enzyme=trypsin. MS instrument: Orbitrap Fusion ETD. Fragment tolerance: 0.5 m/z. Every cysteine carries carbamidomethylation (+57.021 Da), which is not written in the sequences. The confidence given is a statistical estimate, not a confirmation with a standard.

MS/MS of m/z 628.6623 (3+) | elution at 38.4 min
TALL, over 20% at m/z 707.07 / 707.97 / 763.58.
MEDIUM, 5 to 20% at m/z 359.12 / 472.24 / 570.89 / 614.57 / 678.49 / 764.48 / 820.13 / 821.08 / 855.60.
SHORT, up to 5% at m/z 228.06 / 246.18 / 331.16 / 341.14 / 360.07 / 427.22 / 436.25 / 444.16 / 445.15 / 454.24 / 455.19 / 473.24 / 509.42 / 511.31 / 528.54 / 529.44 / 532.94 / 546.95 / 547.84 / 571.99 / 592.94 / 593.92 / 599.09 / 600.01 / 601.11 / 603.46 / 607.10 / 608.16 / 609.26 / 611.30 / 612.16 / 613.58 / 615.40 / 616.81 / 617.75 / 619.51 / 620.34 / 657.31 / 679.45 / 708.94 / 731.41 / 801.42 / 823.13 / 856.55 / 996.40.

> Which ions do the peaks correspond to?
331.16 y2; 614.57 y10++; 678.49 y11++; 707.07 y12++; 763.58 y13++; 509.42 y13+++; 820.13 y14++; 570.89 y15+++; 246.18 b3; 359.12 b4; 472.24 b5; 228.06 b3-H2O; 341.14 b4-H2O; 454.24 b5-H2O; 855.60 y15++ or b16++; 360.07 b4 13C; 455.19 b5-H2O 13C; 473.24 b5 13C

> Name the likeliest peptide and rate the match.
#1 SSAILGQYQAYSGQVRR	99%

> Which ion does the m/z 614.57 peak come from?
Peak m/z 614.57 -> y10++: the last 10 residues (YQAYSGQVRR), charge 2+.

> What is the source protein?
GDH/6PGL endoplasmic bifunctional protein (H6pd, Q8CFX1), residues 303 to 319.